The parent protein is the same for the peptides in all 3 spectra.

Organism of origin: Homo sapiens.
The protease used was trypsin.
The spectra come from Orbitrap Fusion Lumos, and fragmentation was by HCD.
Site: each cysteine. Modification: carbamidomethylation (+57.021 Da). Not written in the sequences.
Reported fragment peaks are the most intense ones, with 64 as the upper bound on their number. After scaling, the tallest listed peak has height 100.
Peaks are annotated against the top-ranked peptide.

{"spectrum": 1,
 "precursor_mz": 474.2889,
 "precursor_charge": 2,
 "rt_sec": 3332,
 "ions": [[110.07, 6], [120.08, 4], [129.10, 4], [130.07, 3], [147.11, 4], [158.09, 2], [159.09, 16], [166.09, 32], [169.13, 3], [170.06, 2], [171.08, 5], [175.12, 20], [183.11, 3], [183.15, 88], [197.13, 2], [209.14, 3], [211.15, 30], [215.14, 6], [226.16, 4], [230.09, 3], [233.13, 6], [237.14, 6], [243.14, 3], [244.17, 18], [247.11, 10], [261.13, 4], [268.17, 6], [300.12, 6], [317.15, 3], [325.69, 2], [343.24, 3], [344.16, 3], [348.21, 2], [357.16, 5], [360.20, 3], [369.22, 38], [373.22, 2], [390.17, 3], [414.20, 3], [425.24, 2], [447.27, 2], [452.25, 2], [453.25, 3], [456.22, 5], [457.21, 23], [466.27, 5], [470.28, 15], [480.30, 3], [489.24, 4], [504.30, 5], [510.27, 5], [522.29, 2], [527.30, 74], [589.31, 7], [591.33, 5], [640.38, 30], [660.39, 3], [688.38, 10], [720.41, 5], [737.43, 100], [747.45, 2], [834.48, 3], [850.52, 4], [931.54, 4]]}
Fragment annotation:
175.12 y(1) +R
373.22 y(3) +PT
470.28 y(4) +P
527.30 y(5) +G
640.38 y(6) +L
737.43 y(7) +P
369.22 y(7)^2+
850.52 y(8) +L
211.15 b(2) +PL
158.09 y(1)-NH3
453.25 y(4)-NH3
510.27 y(5)-NH3
720.41 y(7)-NH3
183.15 a(2)
268.17 internal-PLG
Interpretation: PLPLGPPTR
Est. probability: 99%

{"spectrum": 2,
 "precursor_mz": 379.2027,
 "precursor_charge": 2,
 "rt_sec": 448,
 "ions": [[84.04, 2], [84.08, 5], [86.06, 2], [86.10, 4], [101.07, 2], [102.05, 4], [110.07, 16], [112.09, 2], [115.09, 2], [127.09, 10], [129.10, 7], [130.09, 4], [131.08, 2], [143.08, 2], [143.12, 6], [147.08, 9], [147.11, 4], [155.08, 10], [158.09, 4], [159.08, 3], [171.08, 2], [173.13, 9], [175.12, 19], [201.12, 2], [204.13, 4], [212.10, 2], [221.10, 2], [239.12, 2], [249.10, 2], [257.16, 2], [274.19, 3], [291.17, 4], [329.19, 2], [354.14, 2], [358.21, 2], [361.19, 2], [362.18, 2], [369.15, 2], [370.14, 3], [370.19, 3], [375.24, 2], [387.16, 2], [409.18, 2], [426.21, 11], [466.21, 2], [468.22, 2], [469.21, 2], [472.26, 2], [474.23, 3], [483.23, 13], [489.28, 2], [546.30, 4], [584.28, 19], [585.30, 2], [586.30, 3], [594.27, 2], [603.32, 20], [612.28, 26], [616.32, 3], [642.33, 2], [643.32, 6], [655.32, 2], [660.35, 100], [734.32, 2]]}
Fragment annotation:
175.12 y(1) +R
274.19 y(2) +V
375.24 y(3) +T
489.28 y(4) +N
546.30 y(5) +G
603.32 y(6) +G
660.35 y(7) +G
155.08 b(2) +PG
212.10 b(3) +G
158.09 y(1)-NH3
257.16 y(2)-NH3
358.21 y(3)-NH3
586.30 y(6)-NH3
642.33 y(7)-H2O
643.32 y(7)-NH3
466.21 b(6)-H2O
127.09 a(2)
370.19 precursor-H2O^2+
173.13 internal-TV-CO
201.12 internal-TV
112.09 Imm-R-NH3
Interpretation: PGGGNTVR
Est. probability: 99%

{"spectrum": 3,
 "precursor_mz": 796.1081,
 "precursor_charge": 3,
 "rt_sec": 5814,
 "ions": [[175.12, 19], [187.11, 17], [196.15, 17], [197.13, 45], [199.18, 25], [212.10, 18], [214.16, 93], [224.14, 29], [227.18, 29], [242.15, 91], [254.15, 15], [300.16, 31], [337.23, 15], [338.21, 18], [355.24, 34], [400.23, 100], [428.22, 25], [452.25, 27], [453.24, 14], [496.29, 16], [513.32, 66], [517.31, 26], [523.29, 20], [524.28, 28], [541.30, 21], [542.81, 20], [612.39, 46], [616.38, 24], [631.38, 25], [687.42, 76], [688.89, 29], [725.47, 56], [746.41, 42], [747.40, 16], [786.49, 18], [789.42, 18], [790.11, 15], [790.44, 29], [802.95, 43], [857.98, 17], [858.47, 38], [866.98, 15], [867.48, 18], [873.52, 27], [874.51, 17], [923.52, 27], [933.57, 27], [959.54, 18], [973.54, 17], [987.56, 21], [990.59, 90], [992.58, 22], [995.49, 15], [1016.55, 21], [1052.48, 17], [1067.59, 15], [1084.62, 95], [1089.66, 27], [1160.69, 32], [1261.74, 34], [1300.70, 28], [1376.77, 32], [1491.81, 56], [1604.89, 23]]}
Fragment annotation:
175.12 y(1) +R
517.31 y(4) +TLQ
616.38 y(5) +V
687.42 y(6) +A
786.49 y(7) +V
873.52 y(8) +S
987.56 y(9) +N
1084.62 y(10) +P
542.81 y(10)^2+
1300.70 y(12) +SE
227.18 b(2) +IL
789.42 b(7)
973.54 b(9) +LA
1067.59 y(10)-NH3
199.18 a(2)
790.11 precursor-H2O^3+
790.44 precursor-NH3^3+
300.16 internal-DLA
Interpretation: ILVYANDLAISEPNSVAVTLQR
Est. probability: 99%

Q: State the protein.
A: Growth/differentiation factor 10 (GDF10, P55107).

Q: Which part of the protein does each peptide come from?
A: PGGGNTVR (93-100), PLPLGPPTR (161-169), ILVYANDLAISEPNSVAVTLQR (244-265).

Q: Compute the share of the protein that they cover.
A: Residue count: 39 covered of 478 total (8%).